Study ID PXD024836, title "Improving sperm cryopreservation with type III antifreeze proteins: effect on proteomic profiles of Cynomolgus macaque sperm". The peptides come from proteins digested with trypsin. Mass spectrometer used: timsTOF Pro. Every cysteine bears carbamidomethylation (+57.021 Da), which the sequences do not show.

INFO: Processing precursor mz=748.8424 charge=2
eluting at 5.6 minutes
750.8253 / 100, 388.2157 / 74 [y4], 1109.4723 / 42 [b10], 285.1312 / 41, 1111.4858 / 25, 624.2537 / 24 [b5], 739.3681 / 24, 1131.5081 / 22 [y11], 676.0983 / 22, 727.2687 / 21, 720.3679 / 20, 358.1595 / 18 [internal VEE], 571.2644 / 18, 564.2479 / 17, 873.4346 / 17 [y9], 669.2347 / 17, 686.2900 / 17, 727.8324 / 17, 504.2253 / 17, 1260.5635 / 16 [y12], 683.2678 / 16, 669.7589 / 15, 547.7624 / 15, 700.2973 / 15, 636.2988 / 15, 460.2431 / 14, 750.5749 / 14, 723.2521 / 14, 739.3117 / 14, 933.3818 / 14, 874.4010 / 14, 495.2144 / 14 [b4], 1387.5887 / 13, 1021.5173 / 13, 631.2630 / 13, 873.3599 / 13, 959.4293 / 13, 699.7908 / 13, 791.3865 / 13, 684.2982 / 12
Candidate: HVEEEGKGQDPSGK (0.85)
Mods: none
Mass error: -13.4 ppm
Explained intensity: 27%
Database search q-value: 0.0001
Observed mass: 1495.670 Da
Specificity: one end was not made by the enzyme